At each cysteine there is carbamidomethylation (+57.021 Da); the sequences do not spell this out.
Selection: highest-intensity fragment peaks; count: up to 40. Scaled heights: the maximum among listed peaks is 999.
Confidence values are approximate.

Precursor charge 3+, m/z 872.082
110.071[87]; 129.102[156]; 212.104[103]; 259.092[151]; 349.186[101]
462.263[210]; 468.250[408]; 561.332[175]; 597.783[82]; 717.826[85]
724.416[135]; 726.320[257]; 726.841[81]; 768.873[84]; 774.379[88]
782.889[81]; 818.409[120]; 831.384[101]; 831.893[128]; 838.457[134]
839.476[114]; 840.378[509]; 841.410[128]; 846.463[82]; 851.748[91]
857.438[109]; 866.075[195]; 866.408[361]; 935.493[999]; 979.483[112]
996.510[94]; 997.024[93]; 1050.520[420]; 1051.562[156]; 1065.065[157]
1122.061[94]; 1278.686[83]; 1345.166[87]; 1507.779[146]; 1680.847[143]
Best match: (ac)-TDLNHENLKGGDDLDPNYVLSSR [90%]
Intensity explained: 62%; Bonds covered: 9 of 22; From protein: Creatine kinase M-type (CKM, P06732); Protein positions: 108-130; Species: Homo sapiens; Observed mass: 2613.224 Da
What each peak is:
* 349.186 = y3
* 462.263 = y4
* 561.332 = y5
* 838.457 = y7
* 935.493 = y8
* 468.250 = y8^2
* 1050.520 = y9
* 818.409 = y15^2
* 259.092 = b2
* 726.320 = b13^2
* 840.378 = b15^2
* 831.384 = b15-18^2
* 866.075 = prec-18^3
* 866.408 = prec-17^3
* 212.104 = internal PN
* 110.071 = imm. H

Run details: The sample was taken from Homo sapiens. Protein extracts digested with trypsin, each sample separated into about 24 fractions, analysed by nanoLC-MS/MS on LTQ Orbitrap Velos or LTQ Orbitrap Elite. Enzyme: trypsin. Fragmentation mode: HCD.